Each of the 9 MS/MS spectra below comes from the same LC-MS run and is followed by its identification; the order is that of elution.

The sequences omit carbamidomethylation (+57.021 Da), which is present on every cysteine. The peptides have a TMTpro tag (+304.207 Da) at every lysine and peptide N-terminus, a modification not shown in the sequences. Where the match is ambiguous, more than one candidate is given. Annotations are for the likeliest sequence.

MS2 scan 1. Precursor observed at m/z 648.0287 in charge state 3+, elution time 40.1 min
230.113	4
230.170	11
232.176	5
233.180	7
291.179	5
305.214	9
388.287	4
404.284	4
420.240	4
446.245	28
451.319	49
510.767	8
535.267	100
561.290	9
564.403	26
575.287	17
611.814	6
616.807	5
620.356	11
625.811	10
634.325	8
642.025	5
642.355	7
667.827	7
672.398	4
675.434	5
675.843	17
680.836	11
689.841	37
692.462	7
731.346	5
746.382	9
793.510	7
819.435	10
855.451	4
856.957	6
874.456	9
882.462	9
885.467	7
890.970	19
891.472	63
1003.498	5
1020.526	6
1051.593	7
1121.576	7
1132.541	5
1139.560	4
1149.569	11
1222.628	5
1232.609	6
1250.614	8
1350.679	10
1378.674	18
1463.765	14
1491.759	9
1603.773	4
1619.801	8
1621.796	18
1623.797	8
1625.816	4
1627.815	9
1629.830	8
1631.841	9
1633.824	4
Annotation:
y1 +K 451.32
y2 +I 564.40
y3 +Q 692.46
y4 +T 793.51
y6 +EE 1051.59
b1 +V 404.28
b5++ 446.25
b6 +E 1020.53
b6++ 510.77
b7 +E 1149.57
b7++ 575.29
b8 +T 1250.61
b8++ 625.81
b9 +Q 1378.67
b9++ 689.84
b10 +I 1491.76
b10++ 746.38
y3-NH3 675.43
b3-NH3 672.40
b5-NH3 874.46
b6-NH3 1003.50
b7-NH3 1132.54
b8-H2O 1232.61
b8-H2O++ 616.81
b9-H2O++ 680.84
a7 1121.58
a8 1222.63
a9 1350.68
a10 1463.77
prec-H2O+++ 642.03
prec-NH3+++ 642.36
int(TQ) 230.11
intact tag 305.21
ID: VRESDEETQIK
P(correct): 0.99
Not ruled out: none
Explained intensity: 48%; Species: Homo sapiens; Neutral mass: 1941.064 Da; Order not shown by the fragments: R2-D5

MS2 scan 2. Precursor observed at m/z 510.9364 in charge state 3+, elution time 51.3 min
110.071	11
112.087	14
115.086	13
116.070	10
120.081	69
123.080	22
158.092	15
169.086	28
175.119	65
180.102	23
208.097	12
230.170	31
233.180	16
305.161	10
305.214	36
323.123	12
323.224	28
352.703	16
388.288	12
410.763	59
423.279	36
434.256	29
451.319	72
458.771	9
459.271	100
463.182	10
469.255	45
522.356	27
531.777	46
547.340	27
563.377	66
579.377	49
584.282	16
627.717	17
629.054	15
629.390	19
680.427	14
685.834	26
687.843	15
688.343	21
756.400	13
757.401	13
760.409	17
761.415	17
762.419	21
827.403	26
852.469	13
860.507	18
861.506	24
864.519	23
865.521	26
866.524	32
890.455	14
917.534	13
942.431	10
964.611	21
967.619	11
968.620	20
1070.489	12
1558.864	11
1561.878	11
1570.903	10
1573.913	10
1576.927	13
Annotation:
y1 +R 175.12
y3 +FF 469.26
y4 +D 584.28
y7 +GSV 827.40
y8 +D 942.43
y9 +Q 1070.49
b3++ +RQD 352.70
b4 +G 761.42
b7++ +SVD 531.78
y1-NH3 158.09
y2-NH3 305.16
immonium R-NH3 112.09
immonium F 120.08
intact tag 305.21
ID: RQDGSVDFFR
P(correct): 0.99
Not ruled out: none
Explained intensity: 25%; Species: Homo sapiens; Neutral mass: 1529.787 Da; Order not shown by the fragments: S5-V6

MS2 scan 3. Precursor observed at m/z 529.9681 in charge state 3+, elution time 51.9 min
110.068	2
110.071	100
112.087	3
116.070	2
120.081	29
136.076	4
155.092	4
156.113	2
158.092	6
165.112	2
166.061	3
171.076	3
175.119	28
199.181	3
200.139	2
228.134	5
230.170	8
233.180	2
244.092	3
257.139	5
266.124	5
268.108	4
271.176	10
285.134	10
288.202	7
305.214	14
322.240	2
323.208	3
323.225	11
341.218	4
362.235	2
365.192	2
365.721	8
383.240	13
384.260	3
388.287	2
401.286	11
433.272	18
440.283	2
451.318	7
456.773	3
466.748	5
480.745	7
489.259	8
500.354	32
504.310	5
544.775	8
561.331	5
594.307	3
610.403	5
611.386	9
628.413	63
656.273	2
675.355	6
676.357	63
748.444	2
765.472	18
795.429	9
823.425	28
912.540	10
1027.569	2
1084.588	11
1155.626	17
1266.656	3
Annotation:
y1 +R 175.12
y2 +I 288.20
y3 +I 401.29
y4 +V 500.35
y5 +Q 628.41
y6 +H 765.47
y6++ 383.24
y7 +F 912.54
y7++ 456.77
y8 +D 1027.57
y9 +G 1084.59
y10 +A 1155.63
b1 +Q 433.27
b2 +A 504.31
b3 +G 561.33
b4 +D 676.36
b5 +F 823.43
b6++ +H 480.75
b7++ +Q 544.78
b8++ +V 594.31
y1-NH3 158.09
y2-NH3 271.18
y3-NH3 384.26
y5-NH3 611.39
y6-NH3 748.44
a5 795.43
int(QV-CO) 200.14
int(QV) 228.13
int(AGD) 244.09
int(FH-CO) 257.14
int(HQ) 266.12
int(FH) 285.13
int(QVI) 341.22
int(HQV) 365.19
immonium H 110.07
immonium R-NH3 112.09
immonium F 120.08
intact tag 305.21
ID: QAGDFHQVIIR
P(correct): 0.99
Not ruled out: none
Explained intensity: 84%; Species: Homo sapiens; Neutral mass: 1586.882 Da; Order not shown by the fragments: none

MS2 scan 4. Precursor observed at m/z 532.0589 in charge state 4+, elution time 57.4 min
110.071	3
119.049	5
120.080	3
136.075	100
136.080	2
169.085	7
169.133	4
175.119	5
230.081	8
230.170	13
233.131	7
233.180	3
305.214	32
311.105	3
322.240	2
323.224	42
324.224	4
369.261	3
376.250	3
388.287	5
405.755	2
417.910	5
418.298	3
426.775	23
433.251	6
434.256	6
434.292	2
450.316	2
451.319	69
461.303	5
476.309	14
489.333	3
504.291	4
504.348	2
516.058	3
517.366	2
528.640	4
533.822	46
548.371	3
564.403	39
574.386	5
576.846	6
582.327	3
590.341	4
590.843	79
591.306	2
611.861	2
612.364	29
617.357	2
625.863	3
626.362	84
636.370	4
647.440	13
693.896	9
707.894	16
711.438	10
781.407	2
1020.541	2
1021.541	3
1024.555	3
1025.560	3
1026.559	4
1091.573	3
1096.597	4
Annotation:
y1 +K 451.32
y2 +I 564.40
y3 +M[Oxidation] 711.44
b1++ +K 369.26
b2++ +D 426.78
b3++ +V 476.31
b4++ +D 533.82
b5++ +N 590.84
b6++ +A 626.36
b7++ +Y 707.89
b8++ +M[Oxidation] 781.41
y1-NH3 434.29
y3-CH4SO 647.44
b5-NH3++ 582.33
b6-H2O++ 617.36
prec-CH4SO++++ 516.06
int(YM[Oxidation]) 311.11
immonium Y 136.08
intact tag 305.21
ID: KDVDNAYM[Oxidation]IK
P(correct): 0.99
Not ruled out: none
Explained intensity: 69%; Species: Homo sapiens; Neutral mass: 2124.206 Da; Order not shown by the fragments: none

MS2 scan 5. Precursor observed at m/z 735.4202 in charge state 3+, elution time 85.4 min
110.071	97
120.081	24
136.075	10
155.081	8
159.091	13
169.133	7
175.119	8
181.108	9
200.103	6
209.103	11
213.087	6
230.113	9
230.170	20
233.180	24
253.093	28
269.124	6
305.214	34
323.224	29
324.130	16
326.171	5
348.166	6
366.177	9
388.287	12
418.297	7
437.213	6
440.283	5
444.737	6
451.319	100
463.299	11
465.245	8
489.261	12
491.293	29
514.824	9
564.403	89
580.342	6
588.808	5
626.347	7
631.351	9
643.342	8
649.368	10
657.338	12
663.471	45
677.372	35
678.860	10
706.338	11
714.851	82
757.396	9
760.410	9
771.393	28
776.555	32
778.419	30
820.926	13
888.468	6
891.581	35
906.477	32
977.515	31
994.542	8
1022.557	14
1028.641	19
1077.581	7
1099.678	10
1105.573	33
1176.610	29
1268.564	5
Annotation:
y1 +K 451.32
y2 +I 564.40
y3 +V 663.47
y4 +L 776.56
y5 +D 891.58
y6 +H 1028.64
y6++ 514.82
y7 +A 1099.68
b1 +W 491.29
b2 +W 677.37
b3 +T 778.42
b4 +Q 906.48
b5 +A 977.52
b6 +Q 1105.57
b7 +A 1176.61
b8++ +H 657.34
b9++ +D 714.85
b10++ +L 771.39
b11++ +V 820.93
b3-H2O 760.41
b4-H2O 888.47
b9-NH3++ 706.34
a1 463.30
a6 1077.58
int(AH-CO) 181.11
int(QA) 200.10
int(AH) 209.10
int(TQ) 230.11
int(HD) 253.09
int(AHD) 324.13
int(HDL) 366.18
int(AHDL) 437.21
int(HDLV) 465.25
immonium H 110.07
immonium W 159.09
intact tag 305.21
ID: WWTQAQAHDLVIK
P(correct): 0.99
Not ruled out: none
Explained intensity: 77%; Species: Homo sapiens; Neutral mass: 2203.239 Da; Order not shown by the fragments: none

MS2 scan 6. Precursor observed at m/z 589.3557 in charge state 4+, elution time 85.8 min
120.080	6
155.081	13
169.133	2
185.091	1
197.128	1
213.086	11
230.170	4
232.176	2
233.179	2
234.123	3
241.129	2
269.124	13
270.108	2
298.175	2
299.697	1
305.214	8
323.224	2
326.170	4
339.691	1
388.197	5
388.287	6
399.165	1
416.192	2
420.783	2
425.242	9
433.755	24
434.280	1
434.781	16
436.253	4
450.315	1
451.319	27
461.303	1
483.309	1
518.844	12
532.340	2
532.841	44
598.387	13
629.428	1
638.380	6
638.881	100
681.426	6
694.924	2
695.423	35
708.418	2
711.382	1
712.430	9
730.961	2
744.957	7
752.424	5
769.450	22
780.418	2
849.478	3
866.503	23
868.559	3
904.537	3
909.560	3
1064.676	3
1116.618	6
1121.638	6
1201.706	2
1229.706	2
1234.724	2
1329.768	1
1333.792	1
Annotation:
y1 +K 451.32
y2 +F 598.39
y2++ 299.70
y3 +N 712.43
y4 +G 769.45
y5 +P 866.50
y5++ 433.76
b1 +M 436.25
b2 +K 868.56
b2++ 434.78
b3++ +P 483.31
b4 +V 1064.68
b4++ 532.84
b6++ +PD 638.88
b7++ +L 695.42
b8++ +V 744.96
y4-NH3 752.42
y5-NH3 849.48
y5-NH3++ 425.24
int(PG) 155.08
int(PV-CO) 169.13
int(PD-CO) 185.09
int(PV) 197.13
int(PD) 213.09
int(PGN) 269.12
int(PDL) 326.17
int(PGNF) 416.19
int(KPV) 629.43
immonium F 120.08
intact tag 305.21
ID: MKPVPDLVPGNFK
P(correct): 0.99
Not ruled out: none
Explained intensity: 81%; Species: Homo sapiens; Neutral mass: 2353.394 Da; Order not shown by the fragments: P5-D6

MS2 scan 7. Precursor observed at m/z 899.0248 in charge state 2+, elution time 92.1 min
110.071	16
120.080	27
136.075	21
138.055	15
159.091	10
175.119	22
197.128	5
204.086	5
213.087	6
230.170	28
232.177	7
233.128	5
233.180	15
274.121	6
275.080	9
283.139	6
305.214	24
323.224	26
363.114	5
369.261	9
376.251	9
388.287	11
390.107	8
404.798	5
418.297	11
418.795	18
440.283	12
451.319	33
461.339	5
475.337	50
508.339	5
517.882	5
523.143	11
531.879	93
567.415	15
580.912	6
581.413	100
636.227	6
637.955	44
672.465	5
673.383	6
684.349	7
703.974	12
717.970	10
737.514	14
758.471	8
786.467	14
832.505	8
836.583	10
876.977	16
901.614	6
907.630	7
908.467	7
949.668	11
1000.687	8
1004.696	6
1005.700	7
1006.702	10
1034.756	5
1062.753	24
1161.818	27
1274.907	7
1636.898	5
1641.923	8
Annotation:
y4 363.11
y5 +C 523.14
y6 +L 636.23
b1 +K 737.51
b2 +V 836.58
b3 +L 949.67
b4 +L 1062.75
b5 +V 1161.82
b5++ 581.41
b6 +L 1274.91
b6++ 637.96
b7++ +C 717.97
b10++ +GGD 832.51
a4 1034.76
int(CGG) 275.08
int(CGGD) 390.11
intact tag 305.21
ID: KVLLVLCGGDD
P(correct): 0.99
Not ruled out: none
Explained intensity: 34%; Species: Homo sapiens; Neutral mass: 1796.035 Da; Order not shown by the fragments: G8-D10

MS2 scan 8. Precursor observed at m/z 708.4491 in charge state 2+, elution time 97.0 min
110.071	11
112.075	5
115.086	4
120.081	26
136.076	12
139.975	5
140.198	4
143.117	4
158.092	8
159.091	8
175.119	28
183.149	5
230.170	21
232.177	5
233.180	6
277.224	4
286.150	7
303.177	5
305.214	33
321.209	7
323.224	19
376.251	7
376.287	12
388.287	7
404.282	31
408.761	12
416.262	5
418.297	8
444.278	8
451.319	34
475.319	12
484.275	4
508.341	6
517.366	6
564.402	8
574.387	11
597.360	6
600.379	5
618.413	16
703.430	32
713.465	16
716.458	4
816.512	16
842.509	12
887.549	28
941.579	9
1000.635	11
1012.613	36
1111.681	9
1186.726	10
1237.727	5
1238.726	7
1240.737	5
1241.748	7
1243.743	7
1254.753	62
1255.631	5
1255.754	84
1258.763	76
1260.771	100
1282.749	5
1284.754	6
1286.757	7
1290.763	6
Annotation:
y1 +R 175.12
y3 +GA 303.18
y4 +L 416.26
y6 +AL 600.38
y7 +L 713.47
y8 +E 842.51
y9 +V 941.58
y10 +A 1012.61
b1 +V 404.28
b2 +A 475.32
b3 +V 574.39
b4 +E 703.43
b5 +L 816.51
b6 +A 887.55
b7 +L 1000.64
y1-NH3 158.09
y3-NH3 286.15
a1 376.29
intact tag 305.21
ID: VAVELALLGAR
P(correct): 0.99
Not ruled out: none
Explained intensity: 32%; Species: Homo sapiens; Neutral mass: 1414.884 Da; Order not shown by the fragments: G9-A10

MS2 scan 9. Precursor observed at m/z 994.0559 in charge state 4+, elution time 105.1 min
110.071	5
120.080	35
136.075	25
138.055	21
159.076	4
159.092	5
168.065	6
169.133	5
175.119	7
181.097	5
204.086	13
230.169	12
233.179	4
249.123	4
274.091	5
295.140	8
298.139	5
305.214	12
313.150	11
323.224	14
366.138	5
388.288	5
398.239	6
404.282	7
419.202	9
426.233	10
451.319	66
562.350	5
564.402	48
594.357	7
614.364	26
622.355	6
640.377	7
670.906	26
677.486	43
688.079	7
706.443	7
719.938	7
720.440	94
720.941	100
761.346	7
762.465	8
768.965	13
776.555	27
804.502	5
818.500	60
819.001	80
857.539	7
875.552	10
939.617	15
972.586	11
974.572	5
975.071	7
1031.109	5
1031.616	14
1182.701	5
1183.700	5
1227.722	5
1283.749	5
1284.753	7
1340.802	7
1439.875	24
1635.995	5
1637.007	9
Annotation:
y1 +K 451.32
y2 +L 564.40
y3 +I 677.49
y4 +V 776.56
y5 +Y 939.62
y8 +GDA 1182.70
y9 +T 1283.75
b1 +V 404.28
b5 1227.72
b5++ 614.36
b6 +L 1340.80
b6++ 670.91
b7 +V 1439.88
b7++ 720.44
b8++ +P 768.97
b9 +V 1636.00
b9++ 818.50
b12++ +PTN 974.57
b13++ +L 1031.11
int(TG) 159.08
int(FT) 249.12
int(PTN-H2O) 295.14
int(PTN) 313.15
int(PTNL) 426.23
int(EK) 562.35
int(PVPTNL) 622.36
immonium F 120.08
immonium Y 136.08
intact tag 305.21
b7++ 13C 720.94
b9++ 13C 819.00
b12++ 13C 975.07
y8 13C 1183.70
y9 13C 1284.75
ID: VEKFDLVPVPTNLYGDFFTGDAYVILK
P(correct): 0.99
Not ruled out: none
Explained intensity: 77%; Species: Homo sapiens; Neutral mass: 3972.194 Da; Order not shown by the fragments: E2-D5, P10-N12, Y14-F18, G20-A22

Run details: Sample from Homo sapiens. Digested with trypsin. Fragment spectra were generated by HCD and measured on Orbitrap Exploris 480.